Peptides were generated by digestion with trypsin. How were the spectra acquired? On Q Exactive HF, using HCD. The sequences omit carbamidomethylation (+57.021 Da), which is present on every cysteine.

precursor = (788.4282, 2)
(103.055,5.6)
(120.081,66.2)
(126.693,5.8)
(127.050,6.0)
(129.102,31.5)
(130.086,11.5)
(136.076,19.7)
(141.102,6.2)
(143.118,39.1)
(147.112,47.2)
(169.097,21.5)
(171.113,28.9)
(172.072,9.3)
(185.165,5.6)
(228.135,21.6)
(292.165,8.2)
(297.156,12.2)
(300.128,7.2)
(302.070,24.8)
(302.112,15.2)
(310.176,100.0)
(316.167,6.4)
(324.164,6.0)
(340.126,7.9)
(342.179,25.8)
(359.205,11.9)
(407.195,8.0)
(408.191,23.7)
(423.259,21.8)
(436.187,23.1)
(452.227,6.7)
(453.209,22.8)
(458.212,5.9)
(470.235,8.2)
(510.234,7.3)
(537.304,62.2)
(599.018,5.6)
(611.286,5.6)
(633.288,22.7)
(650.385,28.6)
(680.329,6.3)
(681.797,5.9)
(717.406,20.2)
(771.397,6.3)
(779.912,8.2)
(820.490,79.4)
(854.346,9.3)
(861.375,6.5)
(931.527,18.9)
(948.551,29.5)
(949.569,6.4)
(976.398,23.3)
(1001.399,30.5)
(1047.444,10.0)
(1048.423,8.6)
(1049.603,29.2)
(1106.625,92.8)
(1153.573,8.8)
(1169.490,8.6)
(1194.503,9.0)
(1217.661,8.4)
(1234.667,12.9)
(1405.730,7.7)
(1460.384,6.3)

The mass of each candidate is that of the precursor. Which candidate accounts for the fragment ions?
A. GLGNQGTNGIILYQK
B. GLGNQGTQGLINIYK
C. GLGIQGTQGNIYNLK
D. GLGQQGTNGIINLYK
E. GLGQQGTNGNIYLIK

The peptide is GLGNQGTQGLINIYK (B).

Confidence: secure
Ion assignments:
147.112 → y1
310.176 → y2
423.259 → y3
537.304 → y4
650.385 → y5
820.490 → y7
948.551 → y8
1049.603 → y9
1106.625 → y10
1234.667 → y11
1405.730 → y13
171.113 → b2
228.135 → b3
342.179 → b4
470.235 → b5
1153.573 → b12
129.102 → y1-H2O
130.086 → y1-NH3
292.165 → y2-H2O
931.527 → y8-NH3
1217.661 → y11-NH3
324.164 → b4-H2O
452.227 → b5-H2O
453.209 → b5-NH3
510.234 → b6-NH3
611.286 → b7-NH3
143.118 → a2
779.912 → prec-NH3++
172.072 → int GN
300.128 → int GNQ
136.076 → Y immonium